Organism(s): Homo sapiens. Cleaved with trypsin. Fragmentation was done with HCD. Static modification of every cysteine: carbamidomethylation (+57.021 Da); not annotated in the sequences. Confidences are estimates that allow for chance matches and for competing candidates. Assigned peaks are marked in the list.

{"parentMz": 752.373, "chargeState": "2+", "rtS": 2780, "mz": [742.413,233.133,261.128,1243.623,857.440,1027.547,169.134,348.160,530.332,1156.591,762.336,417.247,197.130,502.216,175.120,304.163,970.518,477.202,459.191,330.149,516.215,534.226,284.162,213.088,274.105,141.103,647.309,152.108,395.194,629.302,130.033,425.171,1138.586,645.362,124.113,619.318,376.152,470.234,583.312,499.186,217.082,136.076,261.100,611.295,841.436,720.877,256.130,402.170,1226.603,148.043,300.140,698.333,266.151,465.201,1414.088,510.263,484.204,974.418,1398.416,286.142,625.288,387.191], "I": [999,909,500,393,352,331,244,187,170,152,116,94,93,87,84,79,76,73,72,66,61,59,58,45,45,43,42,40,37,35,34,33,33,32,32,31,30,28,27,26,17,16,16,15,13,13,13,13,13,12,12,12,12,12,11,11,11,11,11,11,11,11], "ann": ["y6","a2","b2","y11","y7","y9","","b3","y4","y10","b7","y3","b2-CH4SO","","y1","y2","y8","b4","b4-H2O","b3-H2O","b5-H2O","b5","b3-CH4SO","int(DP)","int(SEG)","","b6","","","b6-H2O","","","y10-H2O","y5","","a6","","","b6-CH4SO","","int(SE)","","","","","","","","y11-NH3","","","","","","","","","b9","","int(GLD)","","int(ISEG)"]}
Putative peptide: M(+15.99)ISEGLDPDLLER, high, 99%
Mods: oxidation on M1 | Theoretical neutral mass: 1502.7287 Da | Matched intensity: 86% | Cleavages seen: 11 of 12 | Organism: Homo sapiens | Neutral mass: 1502.731 Da